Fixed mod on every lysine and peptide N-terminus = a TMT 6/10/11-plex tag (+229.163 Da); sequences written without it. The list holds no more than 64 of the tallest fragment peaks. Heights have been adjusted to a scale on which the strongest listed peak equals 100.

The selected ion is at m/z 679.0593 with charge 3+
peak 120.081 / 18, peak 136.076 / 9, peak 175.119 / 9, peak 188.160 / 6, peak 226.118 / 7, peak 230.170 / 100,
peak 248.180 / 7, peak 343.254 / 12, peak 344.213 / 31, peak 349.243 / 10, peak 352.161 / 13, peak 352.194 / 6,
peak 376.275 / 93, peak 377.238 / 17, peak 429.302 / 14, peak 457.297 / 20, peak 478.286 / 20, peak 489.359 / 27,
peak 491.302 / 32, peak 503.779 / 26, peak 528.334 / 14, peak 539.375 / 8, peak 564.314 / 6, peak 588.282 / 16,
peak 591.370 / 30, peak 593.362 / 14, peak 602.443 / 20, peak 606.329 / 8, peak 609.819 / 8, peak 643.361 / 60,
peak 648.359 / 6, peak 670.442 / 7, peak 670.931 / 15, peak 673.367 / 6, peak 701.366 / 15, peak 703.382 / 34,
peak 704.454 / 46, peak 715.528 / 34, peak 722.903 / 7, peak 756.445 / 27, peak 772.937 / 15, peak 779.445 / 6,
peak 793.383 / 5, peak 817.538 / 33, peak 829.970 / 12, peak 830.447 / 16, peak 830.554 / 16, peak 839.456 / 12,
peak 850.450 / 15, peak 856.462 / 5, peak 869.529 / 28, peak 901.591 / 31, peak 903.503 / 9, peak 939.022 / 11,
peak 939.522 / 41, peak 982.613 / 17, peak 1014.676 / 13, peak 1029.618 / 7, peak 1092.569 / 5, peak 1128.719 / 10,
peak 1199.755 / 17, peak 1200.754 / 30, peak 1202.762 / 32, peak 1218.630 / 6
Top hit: FTILLPDRFPDDK, probability 99%
Chemical formula: C90[13C]8H153N19[15N]2O25; Mass error: +0.3 ppm; Share of listed intensity explained: 46%; Backbone bonds with an ion: 11 of 12; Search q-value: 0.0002; From protein: Protein pendolino (peo, Q7K4V4); Protein positions: 70-82; Taxon: Drosophila melanogaster; Neutral mass: 2034.156 Da
Annotation: y1 (376.275), y2 (491.302), y3 (606.329), y4 (703.382), y4^2 (352.194), y5 (850.450), y6^2 (503.779), y8 (1218.630), y8^2 (609.819), y10^2 (722.903), y11^2 (779.445), y12^2 (829.970), b1 (377.238), b2 (478.286), b3 (591.370), b4 (704.454), b5 (817.538), b7 (1029.618), b8^2 (593.362), b11^2 (772.937), b12^2 (830.447), a1 (349.243), imm(F) (120.081), intact tag (230.170)
Looks chimeric with: NIADILLK, 2+, precursor 679.44. Ions: b2 (457.297), y2 (489.359), b3 (528.334), y3 (602.443), b4 (643.361), y4 (715.528), b5 (756.445), y5 (830.554), b6 (869.529), y6 (901.591), b7 (982.613), y7 (1014.676)

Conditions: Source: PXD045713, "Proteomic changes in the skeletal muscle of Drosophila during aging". The origin of the sample is Drosophila melanogaster. Recorded for this sample: run type: fraction series; strain: w1118; material: thorax (skeletal muscle), male; mixed conditions: age 1 week and 8 weeks; fraction: 12. Cleavage enzyme: trypsin. Mass spectrometer: Orbitrap Fusion. Fragmentation method: HCD.